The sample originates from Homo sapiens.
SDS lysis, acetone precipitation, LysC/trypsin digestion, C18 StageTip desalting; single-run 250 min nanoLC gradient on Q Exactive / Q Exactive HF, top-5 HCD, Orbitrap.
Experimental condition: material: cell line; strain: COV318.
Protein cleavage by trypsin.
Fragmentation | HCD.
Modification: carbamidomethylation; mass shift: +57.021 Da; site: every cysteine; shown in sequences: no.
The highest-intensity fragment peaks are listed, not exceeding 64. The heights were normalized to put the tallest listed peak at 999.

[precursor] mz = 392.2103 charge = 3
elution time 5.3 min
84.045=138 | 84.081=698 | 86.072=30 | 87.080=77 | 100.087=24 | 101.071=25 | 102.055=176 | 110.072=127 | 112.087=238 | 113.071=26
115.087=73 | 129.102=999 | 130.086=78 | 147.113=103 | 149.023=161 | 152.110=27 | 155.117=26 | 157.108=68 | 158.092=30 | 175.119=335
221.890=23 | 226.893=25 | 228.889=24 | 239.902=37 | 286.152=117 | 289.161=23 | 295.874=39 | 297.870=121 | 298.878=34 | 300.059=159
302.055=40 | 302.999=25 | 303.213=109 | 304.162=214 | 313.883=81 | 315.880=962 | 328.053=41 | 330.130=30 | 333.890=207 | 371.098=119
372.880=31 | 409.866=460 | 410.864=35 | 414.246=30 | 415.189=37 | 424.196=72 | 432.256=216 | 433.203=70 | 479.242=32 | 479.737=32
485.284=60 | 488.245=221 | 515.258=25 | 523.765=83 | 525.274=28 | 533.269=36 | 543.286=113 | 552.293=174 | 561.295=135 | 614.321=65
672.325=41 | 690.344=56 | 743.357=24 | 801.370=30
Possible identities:
* AKREEEERK: 0.99
Modified residues: none | Molecular formula: C47H83N17O18 | Calculated monoisotopic mass: 1173.6102 Da | Backbone bonds with an ion: 7 of 8 | Order taken from the database: R3-E4
Assigned peaks: {"E-H2O immonium": 84.05, "K-NH3 immonium": 84.08, "E immonium": 102.06, "R-NH3 immonium": 112.09, "y1-H2O+": 129.10, "y1-NH3+": 130.09, "y1+": 147.11, "y2++": 152.11, "y2+": 303.21, "y3-H2O+": 414.25, "y3+": 432.26, "y7-H2O++": 479.24, "y7-NH3++": 479.74, "b4+": 485.28, "y7++": 488.25, "y4-H2O+": 543.29, "y8++": 552.29, "y4+": 561.30, "b5+": 614.32, "y5-H2O+": 672.33, "y5+": 690.34, "y6-H2O+": 801.37}